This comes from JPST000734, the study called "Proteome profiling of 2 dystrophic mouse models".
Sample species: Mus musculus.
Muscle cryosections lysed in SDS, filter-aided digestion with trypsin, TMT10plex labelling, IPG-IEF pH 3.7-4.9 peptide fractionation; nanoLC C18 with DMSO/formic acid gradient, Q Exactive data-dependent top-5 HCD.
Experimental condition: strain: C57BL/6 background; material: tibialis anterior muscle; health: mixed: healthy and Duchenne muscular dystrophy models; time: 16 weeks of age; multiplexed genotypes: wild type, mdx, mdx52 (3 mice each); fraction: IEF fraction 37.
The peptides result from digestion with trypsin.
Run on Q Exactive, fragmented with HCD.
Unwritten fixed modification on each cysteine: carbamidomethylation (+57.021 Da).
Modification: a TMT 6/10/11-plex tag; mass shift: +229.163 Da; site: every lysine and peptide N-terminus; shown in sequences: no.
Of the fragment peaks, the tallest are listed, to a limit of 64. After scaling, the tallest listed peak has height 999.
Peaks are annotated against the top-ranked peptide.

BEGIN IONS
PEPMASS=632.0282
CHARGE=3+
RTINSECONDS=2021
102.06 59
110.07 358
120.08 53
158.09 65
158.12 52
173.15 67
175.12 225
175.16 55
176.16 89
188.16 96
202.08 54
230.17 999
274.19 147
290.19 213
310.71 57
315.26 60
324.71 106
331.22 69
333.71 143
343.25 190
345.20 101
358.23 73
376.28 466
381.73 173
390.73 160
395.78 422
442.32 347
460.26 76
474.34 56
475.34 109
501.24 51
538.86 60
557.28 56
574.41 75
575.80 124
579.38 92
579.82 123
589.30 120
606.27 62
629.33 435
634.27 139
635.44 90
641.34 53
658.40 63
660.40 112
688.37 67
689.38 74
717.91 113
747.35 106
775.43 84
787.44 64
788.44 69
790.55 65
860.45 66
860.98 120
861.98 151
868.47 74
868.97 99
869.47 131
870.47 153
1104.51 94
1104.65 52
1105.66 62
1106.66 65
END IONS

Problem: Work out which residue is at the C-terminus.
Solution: Lysine (K).

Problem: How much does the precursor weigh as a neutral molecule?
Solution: (m/z − 1.00728) × 3 = 1893.063 Da.

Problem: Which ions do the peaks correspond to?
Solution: 376.28 -> y1; 790.55 -> y3; 395.78 -> y3++; 775.43 -> y9++; 345.20 -> b1; 634.27 -> b3; 747.35 -> b4; 1104.51 -> b7; 606.27 -> a3; 102.06 -> immonium E; 230.17 -> tag ion

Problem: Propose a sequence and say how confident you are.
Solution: {"DCEIIEDGKK": "highly likely, 90%"}

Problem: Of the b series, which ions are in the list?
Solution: b1, b3, b4 and b7.

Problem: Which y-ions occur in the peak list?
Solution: y1, y3 and y9.

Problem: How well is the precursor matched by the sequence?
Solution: Taking 632.0235 as the calculated m/z, the error equals +7.5 ppm.

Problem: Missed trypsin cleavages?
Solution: Count: 1. Location: after K9.